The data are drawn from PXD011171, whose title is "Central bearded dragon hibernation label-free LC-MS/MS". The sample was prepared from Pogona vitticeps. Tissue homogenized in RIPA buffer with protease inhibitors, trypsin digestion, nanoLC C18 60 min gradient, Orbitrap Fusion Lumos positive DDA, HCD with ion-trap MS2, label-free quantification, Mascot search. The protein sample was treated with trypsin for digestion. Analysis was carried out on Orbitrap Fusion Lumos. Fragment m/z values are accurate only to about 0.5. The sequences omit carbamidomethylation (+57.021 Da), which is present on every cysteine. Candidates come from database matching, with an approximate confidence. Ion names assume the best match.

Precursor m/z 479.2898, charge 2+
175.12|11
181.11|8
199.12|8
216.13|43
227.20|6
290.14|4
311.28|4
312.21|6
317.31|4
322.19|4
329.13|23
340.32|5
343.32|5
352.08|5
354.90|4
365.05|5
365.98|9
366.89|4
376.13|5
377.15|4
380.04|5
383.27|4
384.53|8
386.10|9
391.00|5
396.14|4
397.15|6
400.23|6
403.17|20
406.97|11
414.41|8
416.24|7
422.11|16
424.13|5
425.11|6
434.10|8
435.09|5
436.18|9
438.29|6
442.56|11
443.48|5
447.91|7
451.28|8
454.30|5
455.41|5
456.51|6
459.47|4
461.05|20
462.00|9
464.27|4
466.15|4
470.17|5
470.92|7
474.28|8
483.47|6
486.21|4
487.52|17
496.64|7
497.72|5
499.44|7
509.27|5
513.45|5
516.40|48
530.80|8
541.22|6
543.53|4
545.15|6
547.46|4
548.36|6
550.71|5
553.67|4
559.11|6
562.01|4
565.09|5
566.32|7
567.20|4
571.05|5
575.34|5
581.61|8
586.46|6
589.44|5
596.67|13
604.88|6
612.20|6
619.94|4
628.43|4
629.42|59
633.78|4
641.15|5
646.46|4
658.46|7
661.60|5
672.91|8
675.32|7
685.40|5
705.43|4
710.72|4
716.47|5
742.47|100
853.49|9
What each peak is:
  175.12 y1
  290.14 y2
  403.17 y3
  516.40 y4
  629.42 y5
  742.47 y6
  216.13 b2
  329.13 b3
  853.49 y7-NH3
  199.12 b2-NH3
  312.21 b3-NH3
Ranked matches:
1. SQLIILDR, 0.98
Elemental formula: C42H76N12O13
Calculated monoisotopic mass: 956.5655 Da
Intensity explained: 37%
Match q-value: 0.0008
Order taken from the database: S1-Q2